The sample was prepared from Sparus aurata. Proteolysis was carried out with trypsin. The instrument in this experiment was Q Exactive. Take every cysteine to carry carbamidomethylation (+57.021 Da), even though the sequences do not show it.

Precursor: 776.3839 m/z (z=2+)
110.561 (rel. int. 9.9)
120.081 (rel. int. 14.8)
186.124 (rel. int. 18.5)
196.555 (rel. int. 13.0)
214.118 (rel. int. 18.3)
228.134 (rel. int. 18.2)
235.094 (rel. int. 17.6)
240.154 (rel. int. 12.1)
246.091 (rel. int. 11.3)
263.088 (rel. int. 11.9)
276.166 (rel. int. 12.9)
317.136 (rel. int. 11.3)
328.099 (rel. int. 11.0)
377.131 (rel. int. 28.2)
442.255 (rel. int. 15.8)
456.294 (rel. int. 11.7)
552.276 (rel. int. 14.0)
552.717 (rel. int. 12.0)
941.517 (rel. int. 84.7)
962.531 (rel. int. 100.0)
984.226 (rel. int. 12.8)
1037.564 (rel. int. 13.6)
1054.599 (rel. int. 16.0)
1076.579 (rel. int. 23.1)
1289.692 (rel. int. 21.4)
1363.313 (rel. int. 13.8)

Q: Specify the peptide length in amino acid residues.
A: Number of residues: 13.

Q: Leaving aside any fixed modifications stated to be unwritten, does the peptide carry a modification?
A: Modifications to report: none.

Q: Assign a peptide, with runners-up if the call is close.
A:
1. MMNVNPTLVFETR, probability 0.99

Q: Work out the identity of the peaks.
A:
mz,ion
276.17,y2
552.28,y4
962.53,y8
1076.58,y9
1289.69,y11
263.09,b2
377.13,b3
235.09,a2
186.12,internal NV-CO
214.12,internal NV
246.09,internal MN
120.08,immonium F

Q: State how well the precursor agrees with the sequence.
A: From the calculated m/z, 776.3865, an error of -3.4 ppm follows.

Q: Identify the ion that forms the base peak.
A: You are looking at y8 at m/z 962.531, which corresponds to the last 8 residues (PTLVFETR), charge 1+.

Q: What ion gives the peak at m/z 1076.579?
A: Peak at m/z 1076.579, assigned y9: the last 9 residues (NPTLVFETR), charge 1+.

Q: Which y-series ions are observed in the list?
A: y2, y4, y8, y9 and y11.